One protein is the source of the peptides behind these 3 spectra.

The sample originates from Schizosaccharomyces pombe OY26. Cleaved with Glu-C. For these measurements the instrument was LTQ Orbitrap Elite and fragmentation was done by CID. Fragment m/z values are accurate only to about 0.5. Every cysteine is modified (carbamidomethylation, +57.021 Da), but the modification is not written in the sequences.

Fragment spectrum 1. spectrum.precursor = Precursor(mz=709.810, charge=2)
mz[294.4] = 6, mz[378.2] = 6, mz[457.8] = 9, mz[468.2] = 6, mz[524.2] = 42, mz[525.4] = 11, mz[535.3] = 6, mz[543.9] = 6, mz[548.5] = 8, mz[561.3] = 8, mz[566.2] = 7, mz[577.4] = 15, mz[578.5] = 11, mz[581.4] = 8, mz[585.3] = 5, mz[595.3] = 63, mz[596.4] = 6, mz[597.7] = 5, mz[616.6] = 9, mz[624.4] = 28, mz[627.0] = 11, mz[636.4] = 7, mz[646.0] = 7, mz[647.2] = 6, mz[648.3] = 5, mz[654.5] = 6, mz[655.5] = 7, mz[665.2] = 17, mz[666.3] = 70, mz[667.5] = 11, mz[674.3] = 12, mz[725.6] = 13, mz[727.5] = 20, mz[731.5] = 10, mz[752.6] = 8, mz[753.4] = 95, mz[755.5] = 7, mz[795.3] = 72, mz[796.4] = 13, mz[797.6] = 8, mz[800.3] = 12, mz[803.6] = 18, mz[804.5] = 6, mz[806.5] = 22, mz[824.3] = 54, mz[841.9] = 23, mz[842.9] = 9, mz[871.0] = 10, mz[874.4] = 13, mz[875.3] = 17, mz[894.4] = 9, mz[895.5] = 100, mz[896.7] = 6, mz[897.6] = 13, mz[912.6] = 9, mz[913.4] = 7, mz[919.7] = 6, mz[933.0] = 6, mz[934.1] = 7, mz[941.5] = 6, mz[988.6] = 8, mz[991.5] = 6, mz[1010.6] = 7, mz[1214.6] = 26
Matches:
#1 VYDFVEAADGFGE [very high]
Peak identities: 895.5 b8, 753.4 b6, 795.3 y8, 666.3 y7, 595.3 y6, 824.3 b7, 524.2 y5, 624.4 b5, 1214.6 b11, 796.4 y8 iso1, 894.4 y9, 378.2 b3, 896.7 b8 iso1

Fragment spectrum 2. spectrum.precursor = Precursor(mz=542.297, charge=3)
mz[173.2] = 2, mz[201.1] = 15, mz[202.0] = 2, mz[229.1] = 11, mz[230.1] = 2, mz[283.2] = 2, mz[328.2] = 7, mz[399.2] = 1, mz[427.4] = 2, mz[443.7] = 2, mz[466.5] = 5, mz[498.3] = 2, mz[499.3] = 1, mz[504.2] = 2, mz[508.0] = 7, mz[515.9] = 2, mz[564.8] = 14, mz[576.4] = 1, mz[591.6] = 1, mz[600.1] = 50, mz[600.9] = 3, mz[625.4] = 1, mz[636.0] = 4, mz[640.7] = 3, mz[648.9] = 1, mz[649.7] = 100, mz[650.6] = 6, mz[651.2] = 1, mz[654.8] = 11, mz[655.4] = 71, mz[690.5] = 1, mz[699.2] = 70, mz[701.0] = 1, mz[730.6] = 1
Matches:
#1 DLVVALQRTSTRHE [very high]
Peak identities: 649.7 y11²⁺, 699.2 y12²⁺, 600.1 y10²⁺, 201.1 a2, 229.1 b2, 328.2 b3, 508.0 y8²⁺, 466.5 y12³⁺, 427.4 b4

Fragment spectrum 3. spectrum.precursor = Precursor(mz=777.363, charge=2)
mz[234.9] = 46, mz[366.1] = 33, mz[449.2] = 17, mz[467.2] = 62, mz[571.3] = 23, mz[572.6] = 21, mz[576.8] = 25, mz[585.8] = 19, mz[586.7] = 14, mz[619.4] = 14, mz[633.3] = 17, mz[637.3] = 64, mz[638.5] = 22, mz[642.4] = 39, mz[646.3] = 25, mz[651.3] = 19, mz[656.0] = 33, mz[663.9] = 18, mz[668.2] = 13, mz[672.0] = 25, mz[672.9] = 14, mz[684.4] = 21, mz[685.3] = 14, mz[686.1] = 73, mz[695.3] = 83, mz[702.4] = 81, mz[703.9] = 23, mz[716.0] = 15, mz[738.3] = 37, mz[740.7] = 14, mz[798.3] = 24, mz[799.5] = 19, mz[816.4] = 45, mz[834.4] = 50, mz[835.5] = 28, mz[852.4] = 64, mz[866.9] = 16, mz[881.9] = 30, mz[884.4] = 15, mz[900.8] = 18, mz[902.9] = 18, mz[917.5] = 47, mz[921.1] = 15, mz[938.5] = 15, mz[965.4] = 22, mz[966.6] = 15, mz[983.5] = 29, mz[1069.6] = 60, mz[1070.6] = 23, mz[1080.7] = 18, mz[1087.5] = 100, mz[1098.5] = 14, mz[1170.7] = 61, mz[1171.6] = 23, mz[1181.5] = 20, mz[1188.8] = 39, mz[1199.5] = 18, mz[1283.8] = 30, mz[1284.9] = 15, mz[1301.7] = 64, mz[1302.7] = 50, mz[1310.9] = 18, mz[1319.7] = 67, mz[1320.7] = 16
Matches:
#1 LLQTDMNTGLTMSE [very high]
Peak identities: 1087.5 b10, 702.4 b6, 1319.7 b12, 637.3 y6, 852.4 y8, 467.2 y4, 1069.6 b10-H2O, 917.5 b8, 816.4 b7, 738.3 y7, 366.1 y3, 983.5 y9, 1070.6 b10-H2O iso1, 571.3 b5, 965.4 y9-H2O, 638.5 y6 iso1, 684.4 b6-H2O, 1181.5 y11-H2O, 1199.5 y11, 449.2 y4-H2O, 1320.7 b12 iso1, 966.6 y9-H2O iso1, 1098.5 y10, 619.4 y6-H2O

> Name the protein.
Plasma membrane ATPase 1 (pma1, P09627).

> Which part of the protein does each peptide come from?
LLQTDMNTGLTMSE (77-90), VYDFVEAADGFGE (595-607), DLVVALQRTSTRHE (902-915).

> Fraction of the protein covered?
They cover 4% of the protein, 41 of its 919 residues.